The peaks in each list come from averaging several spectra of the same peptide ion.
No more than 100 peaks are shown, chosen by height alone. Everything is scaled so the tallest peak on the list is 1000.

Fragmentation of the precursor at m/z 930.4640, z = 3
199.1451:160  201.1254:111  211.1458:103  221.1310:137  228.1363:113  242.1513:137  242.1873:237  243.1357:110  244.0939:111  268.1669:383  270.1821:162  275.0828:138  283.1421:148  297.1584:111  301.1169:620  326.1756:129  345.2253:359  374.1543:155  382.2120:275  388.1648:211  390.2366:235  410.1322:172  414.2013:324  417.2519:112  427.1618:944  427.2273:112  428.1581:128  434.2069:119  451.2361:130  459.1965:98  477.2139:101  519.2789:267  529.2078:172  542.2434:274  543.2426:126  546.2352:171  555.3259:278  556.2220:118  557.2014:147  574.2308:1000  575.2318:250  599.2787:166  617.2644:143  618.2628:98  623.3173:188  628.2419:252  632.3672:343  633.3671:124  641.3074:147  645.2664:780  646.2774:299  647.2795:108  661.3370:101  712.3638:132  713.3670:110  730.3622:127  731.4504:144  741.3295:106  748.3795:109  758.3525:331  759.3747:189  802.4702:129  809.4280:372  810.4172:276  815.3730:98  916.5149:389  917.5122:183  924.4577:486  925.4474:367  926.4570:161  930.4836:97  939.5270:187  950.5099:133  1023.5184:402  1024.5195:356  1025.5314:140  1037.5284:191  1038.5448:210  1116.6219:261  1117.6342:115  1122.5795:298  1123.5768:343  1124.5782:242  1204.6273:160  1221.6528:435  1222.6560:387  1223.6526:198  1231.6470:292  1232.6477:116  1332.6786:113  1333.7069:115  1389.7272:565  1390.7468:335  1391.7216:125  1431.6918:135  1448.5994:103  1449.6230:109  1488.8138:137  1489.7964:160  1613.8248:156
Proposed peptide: [Propionamide]-ENNFALPAVNC[Carbamidomethyl]VGTDSINAVLETAAK, 0.90
Calculated mass: 2788.3702 Da
From protein: Fructose-bisphosphate aldolase class 2 (fbaA, P0AB71)
Residues: 27-52
Stretches of unproven order: E1-C11, S16-I17, T23-K26
Identified fragments:
mz,ion
201.13,y2-NH3
390.24,y4
519.28,y5
632.37,y6
633.37,y6+i
731.45,y7
802.47,y8
916.51,y9
917.51,y9+i
924.46,p-H2O^3
1116.62,y11
1117.63,y11+i
1123.58,b10-H2O
1124.58,b10-H2O+i
1231.65,y12
1232.65,y12+i
1332.68,y13
1389.73,y14
1390.75,y14+i
1488.81,y15
1489.80,y15+i

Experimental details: Taxon: Escherichia coli. Peptides were fragmented with HCD.